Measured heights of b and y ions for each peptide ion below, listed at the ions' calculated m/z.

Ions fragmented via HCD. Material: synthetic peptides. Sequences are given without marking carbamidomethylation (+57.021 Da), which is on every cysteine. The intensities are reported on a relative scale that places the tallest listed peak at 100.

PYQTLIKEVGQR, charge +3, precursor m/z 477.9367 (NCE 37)
175.119;25 <y1+>, 261.123;23 <b2+>, 303.178;4 <y2+>, 360.199;42 <y3+>, 389.182;35 <b3+>
415.248;5 <y7++>, 459.267;74 <y4+>, 471.790;2 <y8++>, 490.230;24 <b4+>, 522.314;9 <y9++>
588.310;99 <y5+>, 603.314;7 <b5+>, 667.875;6 <y11++>, 716.398;100 <b6+>, 829.489;44 <y7+>
942.573;22 <y8+>, 1043.621;30 <y9+>, 1171.679;1 <y10+>

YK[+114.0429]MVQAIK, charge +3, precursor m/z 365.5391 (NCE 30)
136.074;100 <immonium Y>, 147.113;71 <y1+>, 260.197;20 <y2+>, 331.234;28 <y3+>, 406.208;20 <b2+>
459.293;29 <y4+>, 537.249;32 <b3+>, 558.361;18 <y5+>, 636.317;6 <b4+>, 689.401;20 <y6+>

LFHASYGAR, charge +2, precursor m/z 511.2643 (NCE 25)
175.119;1 <y1+>, 261.160;3 <b2+>, 303.178;1 <y3+>, 381.188;100 <y7++>, 398.219;16 <b3+>
454.722;17 <y8++>, 466.241;3 <y4+>, 469.256;4 <b4+>, 553.273;13 <y5+>, 556.288;1 <b5+>
624.310;24 <y6+>, 761.369;12 <y7+>

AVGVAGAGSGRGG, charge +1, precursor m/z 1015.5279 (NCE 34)
171.113;26 <b2+>, 228.134;96 <b3+>, 289.162;24 <y3+>, 327.203;44 <b4+>, 346.183;30 <y4+>
398.240;16 <b5+>, 433.215;16 <y5+>, 455.261;25 <b6+>, 490.237;33 <y6+>, 526.298;25 <b7+>
561.274;24 <y7+>, 618.295;39 <y8+>, 670.352;12 <b9+>, 689.333;35 <y9+>, 727.373;6 <b10+>
788.401;12 <y10+>, 845.422;22 <y11+>, 883.474;100 <b11+>, 940.496;17 <b12+>, 944.491;8 <y12+>

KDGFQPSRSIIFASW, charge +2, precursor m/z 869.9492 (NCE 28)
205.097;37 <y1+>, 244.129;15 <b2+>, 292.129;68 <y2+>, 301.151;5 <b3+>, 363.166;8 <y3+>
448.219;5 <b4+>, 502.251;3 <b9++>, 510.235;12 <y4+>, 558.793;23 <b10++>, 576.278;20 <b5+>
615.336;51 <b11++>, 623.319;6 <y5+>, 646.343;1 <y11++>, 673.330;2 <b6+>, 688.870;69 <b12++>
724.388;100 <b13++>, 767.904;80 <b14++>, 916.464;4 <b8+>, 979.536;2 <y8+>, 1003.496;4 <b9+>
1066.568;3 <y9+>, 1116.580;18 <b10+>, 1163.621;62 <y10+>, 1229.664;37 <b11+>, 1291.679;12 <y11+>
1376.732;14 <b12+>, 1438.748;4 <y12+>, 1447.769;19 <b13+>, 1495.769;12 <y13+>, 1534.801;6 <b14+>
1610.796;11 <y14+>

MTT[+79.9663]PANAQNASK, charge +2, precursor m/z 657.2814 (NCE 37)
147.113;23 <y1+>, 233.095;23 <b2+>, 234.145;21 <y2+>, 305.182;14 <y3+>, 414.109;14 <b3+>
419.225;27 <y4+>, 450.730;28 <y9++>, 547.283;19 <y5+>, 618.321;31 <y6+>, 732.363;71 <y7+>
803.401;41 <y8+>, 900.453;100 <y9+>

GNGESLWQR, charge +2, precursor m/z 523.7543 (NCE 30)
172.072;20 <b2+>, 175.119;21 <y1+>, 229.093;9 <b3+>, 303.178;26 <y2+>, 358.136;3 <b4+>
489.257;69 <y3+>, 602.341;27 <y4+>, 689.373;100 <y5+>, 818.416;17 <y6+>, 875.437;47 <y7+>

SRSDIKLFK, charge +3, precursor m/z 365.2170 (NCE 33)
147.113;18 <y1+>, 204.136;3 <y3++>, 244.140;6 <b2+>, 268.184;2 <y4++>, 294.181;25 <y2+>
324.726;4 <y5++>, 331.172;5 <b3+>, 400.735;4 <b7++>, 407.265;16 <y3+>, 446.199;100 <b4+>
535.360;14 <y4+>, 559.283;8 <b5+>, 687.378;7 <b6+>

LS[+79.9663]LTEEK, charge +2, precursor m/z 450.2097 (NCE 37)
147.113;56 <y1+>, 276.155;100 <y2+>, 281.090;8 <b2+>, 405.198;36 <y3+>, 506.246;91 <y4+>
619.330;19 <y5+>, 786.328;3 <y6+>

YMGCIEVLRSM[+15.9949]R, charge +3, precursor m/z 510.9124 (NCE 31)
175.119;3 <y1+>, 295.111;6 <b2+>, 352.133;1 <b3+>, 389.224;3 <y6++>, 453.745;3 <y7++>
510.287;9 <y8++>, 590.302;6 <y9++>, 618.813;100 <y10++>, 684.333;29 <y11++>

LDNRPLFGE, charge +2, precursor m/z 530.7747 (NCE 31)
148.060;55 <y1+>, 205.082;100 <y2+>, 229.118;29 <b2+>, 298.661;6 <b5++>, 352.150;28 <y3+>
355.203;8 <b6++>, 428.737;13 <b7++>, 457.248;10 <b8++>, 465.234;3 <y4+>, 499.262;40 <b4+>
562.287;16 <y5+>, 596.315;6 <b5+>, 709.399;83 <b6+>, 718.388;9 <y6+>, 832.431;69 <y7+>
856.468;85 <b7+>, 913.489;33 <b8+>, 947.458;65 <y8+>

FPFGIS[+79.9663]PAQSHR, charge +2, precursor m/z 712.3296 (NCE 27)
175.119;25 <y1+>, 245.128;37 <b2+>, 312.178;8 <y2+>, 392.197;17 <b3+>, 399.210;24 <y3+>
449.218;18 <b4+>, 516.735;7 <y9++>, 527.268;7 <y4+>, 562.302;22 <b5+>, 590.269;48 <y10++>
598.306;9 <y5+>, 638.795;82 <y11++>, 695.358;100 <y6+>, 729.301;7 <b6+>, 862.357;35 <y7+>
975.441;9 <y8+>, 1025.449;6 <b9+>, 1032.462;37 <y9+>, 1179.531;31 <y10+>, 1249.540;3 <b11+>

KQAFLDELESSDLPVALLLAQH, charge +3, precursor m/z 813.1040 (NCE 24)
110.071;3 <immonium H>, 156.077;21 <y1+>, 284.135;5 <y2+>, 355.172;20 <y3+>, 468.257;18 <y4+>
473.256;3 <b8++>, 475.266;5 <b4+>, 481.295;87 <y9++>, 537.837;9 <y10++>, 581.341;16 <y5+>
588.350;8 <b5+>, 624.809;4 <b11++>, 682.322;50 <b12++>, 694.425;17 <y6+>, 703.377;6 <b6+>
738.864;25 <b13++>, 765.462;26 <y7+>, 787.391;7 <b14++>, 832.420;9 <b7+>, 836.925;7 <b15++>
864.530;7 <y8+>, 872.444;15 <b16++>, 928.986;10 <b17++>, 945.504;13 <b8+>, 961.583;100 <y9+>
985.528;12 <b18++>, 1074.547;9 <b9+>, 1161.579;4 <b10+>, 1189.694;6 <y11+>, 1276.726;4 <y12+>
1363.638;12 <b12+>, 1476.722;7 <b13+>

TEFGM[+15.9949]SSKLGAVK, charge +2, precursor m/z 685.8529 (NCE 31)
147.113;29 <y1+>, 231.098;66 <b2+>, 246.181;12 <y2+>, 317.218;4 <y3+>, 374.240;15 <y4+>
378.166;8 <b3+>, 435.187;7 <b4+>, 468.763;8 <y9++>, 487.324;8 <y5+>, 497.273;23 <y10++>
570.808;100 <y11++>, 615.419;3 <y6+>, 635.329;11 <y12++>, 702.451;9 <y7+>, 789.483;25 <y8+>
936.518;9 <y9+>, 993.540;28 <y10+>, 1125.525;7 <b11+>, 1140.608;19 <y11+>, 1224.593;4 <b12+>